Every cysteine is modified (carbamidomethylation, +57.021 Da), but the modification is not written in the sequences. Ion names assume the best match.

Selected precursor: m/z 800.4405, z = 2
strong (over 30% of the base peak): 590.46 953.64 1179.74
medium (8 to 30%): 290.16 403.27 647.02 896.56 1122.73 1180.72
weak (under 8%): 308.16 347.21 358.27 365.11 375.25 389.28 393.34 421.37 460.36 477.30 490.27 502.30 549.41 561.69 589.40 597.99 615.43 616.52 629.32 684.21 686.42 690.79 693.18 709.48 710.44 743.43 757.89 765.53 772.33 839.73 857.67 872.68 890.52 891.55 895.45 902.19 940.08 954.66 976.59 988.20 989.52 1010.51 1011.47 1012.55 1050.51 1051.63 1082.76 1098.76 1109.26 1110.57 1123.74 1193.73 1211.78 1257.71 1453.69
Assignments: no assignments
Ranked matches: not identified
Measured neutral mass: 1598.866 Da

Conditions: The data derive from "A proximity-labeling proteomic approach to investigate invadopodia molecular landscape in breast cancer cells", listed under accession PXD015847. The material is from Homo sapiens. Sample conditions: strain: MDA-MB-231; material: cells; extract: avidin pulldown of biotinylated proteins. The peptides result from digestion with trypsin. The instrument used was LTQ Orbitrap Velos. MS2 resolution: low (0.5 m/z tolerance).